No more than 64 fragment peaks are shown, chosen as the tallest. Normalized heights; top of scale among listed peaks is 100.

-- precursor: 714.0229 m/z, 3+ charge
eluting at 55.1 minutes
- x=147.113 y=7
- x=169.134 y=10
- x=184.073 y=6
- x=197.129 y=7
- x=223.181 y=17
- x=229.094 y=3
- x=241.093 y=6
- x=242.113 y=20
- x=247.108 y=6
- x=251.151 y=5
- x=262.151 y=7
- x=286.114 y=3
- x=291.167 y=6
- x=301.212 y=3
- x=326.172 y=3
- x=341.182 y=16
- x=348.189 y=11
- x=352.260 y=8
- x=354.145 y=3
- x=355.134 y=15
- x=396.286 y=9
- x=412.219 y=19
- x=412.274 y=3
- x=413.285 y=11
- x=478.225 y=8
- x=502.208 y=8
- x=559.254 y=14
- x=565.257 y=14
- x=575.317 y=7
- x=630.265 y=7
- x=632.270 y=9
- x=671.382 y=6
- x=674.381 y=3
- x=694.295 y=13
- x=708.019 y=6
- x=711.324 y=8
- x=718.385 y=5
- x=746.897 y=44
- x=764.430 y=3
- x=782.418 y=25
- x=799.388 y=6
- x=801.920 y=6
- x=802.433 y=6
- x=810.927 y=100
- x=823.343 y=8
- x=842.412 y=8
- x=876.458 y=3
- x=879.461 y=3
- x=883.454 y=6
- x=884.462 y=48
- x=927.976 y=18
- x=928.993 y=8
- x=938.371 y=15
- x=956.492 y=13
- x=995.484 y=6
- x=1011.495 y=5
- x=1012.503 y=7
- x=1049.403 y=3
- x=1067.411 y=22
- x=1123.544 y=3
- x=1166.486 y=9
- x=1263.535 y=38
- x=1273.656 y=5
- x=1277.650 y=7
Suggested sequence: GGGGGSFGAGGGFGSRSLVNLGGSK
Estimated confidence: near certain
Chemical formula: C90H142N30O31; Theoretical neutral mass: 2139.0457 Da; Bond coverage: 12 of 24; From protein: Keratin, type II cytoskeletal 1 (KRT1, P04264); Position in protein: 50-74; Observed mass: 2139.047 Da; Residues the ladder does not order: G11-L18, N20-L21, G23-S24
Explained peaks:
| m/z | ion |
|---|---|
| 147.113 | y1 |
| 229.094 | b4 |
| 286.114 | b5 |
| 291.167 | y3 |
| 348.189 | y4 |
| 355.134 | b6-H2O |
| 502.208 | b7-H2O |
| 575.317 | y6 |
| 630.265 | b9-H2O |
| 674.381 | y7 |
| 708.019 | precursor-H2O+++ |
| 718.385 | y15++ |
| 746.897 | y16++ |
| 782.418 | y17++ |
| 801.920 | y18-H2O++ |
| 810.927 | y18++ |
| 884.462 | y19++ |
| 927.976 | y20++ |
| 956.492 | y21++ |

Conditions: Organism(s): Homo sapiens. Recorded for this sample: strain: U2OS; treatment: untreated; time: 0 h; extract: His10-SUMO-2 conjugate purification (denaturing). These are HCD spectra.